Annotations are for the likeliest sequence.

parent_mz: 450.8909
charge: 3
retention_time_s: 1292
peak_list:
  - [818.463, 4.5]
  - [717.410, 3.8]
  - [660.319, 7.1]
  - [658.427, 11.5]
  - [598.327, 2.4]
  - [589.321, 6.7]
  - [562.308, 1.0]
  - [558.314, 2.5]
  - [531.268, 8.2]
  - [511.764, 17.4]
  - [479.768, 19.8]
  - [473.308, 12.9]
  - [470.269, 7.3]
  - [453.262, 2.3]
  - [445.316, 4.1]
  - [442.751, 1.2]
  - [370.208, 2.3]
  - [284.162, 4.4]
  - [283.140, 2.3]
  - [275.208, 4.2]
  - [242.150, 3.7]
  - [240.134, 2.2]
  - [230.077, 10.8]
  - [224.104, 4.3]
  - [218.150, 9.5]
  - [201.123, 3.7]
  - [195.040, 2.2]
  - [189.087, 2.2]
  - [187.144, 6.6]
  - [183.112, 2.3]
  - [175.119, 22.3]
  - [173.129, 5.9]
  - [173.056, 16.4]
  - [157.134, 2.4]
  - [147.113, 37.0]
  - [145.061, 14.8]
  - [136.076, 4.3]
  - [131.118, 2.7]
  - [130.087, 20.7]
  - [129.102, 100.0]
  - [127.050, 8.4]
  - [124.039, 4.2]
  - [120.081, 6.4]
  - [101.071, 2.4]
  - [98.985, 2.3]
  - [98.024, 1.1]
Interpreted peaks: 147.113 y1 | 218.150 y2 | 589.321 y5 | 717.410 y6 | 818.463 y7 | 511.764 y9(2+) | 173.056 b2 | 230.077 b3 | 129.102 y1-H2O | 130.087 y1-NH3 | 201.123 y2-NH3 | 479.768 y9-CH4SO(2+) | 145.061 a2
Best hit: DGGVGM(+15.99)TKEELAK
Assignment confidence: high, 99%
Modifications: oxidation on M6
Elemental formula: C55H95N15O22S
Precursor mass error: +0.9 ppm
Protein match: Endoplasmin homolog (LMXM_08_29_0760, E9AM02)
Location: 109-121
Measured neutral mass: 1349.651 Da
Residues whose order the peaks leave open: D1-G2, G5-M6, E9-L11

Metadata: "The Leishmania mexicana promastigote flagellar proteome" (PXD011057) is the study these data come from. Sample origin: Leishmania mexicana MHOM/GT/2001/U1103. Sample details: run type: fraction series; time: promastigote stage; material: deflagellated cell bodies; extract: detergent-soluble (1% octylglucoside supernatant); fraction: gel slice 3. Digestion protease: trypsin. Instrument for these spectra: Q Exactive.